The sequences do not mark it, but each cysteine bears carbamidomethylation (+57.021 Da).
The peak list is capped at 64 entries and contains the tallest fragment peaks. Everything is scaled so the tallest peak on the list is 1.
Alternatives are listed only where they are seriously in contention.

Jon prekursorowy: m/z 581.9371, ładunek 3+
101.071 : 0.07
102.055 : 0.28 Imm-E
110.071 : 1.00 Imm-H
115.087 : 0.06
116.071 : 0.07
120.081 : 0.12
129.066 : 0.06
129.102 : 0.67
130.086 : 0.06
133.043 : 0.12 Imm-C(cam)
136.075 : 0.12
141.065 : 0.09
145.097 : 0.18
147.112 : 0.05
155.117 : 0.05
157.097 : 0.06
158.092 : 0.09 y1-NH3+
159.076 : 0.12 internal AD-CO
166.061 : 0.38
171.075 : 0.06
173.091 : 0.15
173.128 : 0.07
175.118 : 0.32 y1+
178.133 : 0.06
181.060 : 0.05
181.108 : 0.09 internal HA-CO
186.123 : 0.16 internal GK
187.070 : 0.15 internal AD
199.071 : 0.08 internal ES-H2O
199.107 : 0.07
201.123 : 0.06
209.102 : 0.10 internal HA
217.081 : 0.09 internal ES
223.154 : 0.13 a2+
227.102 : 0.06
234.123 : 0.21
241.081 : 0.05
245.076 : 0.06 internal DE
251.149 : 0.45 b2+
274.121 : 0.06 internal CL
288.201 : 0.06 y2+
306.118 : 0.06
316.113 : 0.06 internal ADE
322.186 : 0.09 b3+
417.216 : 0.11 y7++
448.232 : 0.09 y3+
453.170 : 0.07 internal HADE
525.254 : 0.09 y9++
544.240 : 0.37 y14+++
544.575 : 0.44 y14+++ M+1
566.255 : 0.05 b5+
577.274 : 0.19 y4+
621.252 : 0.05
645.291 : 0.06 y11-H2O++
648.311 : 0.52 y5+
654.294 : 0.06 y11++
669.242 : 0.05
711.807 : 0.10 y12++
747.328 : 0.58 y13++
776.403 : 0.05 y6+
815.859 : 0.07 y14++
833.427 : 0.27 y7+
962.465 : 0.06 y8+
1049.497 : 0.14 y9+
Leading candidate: IHADEESEGKAECLR (firm)
Chemical formula: C70H114N22O28S | Calculated mass: 1742.7894 Da | Precursor error: +0.1 ppm | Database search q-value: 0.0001

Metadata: Sample species: Brugia malayi. The sample: material: whole worms; time: adult male; treatment: PNGase F deglycosylation in 18O water; extract: total tryptic peptides (no enrichment). Digestion of the proteins employed trypsin. Mass spectrometer used: Q Exactive.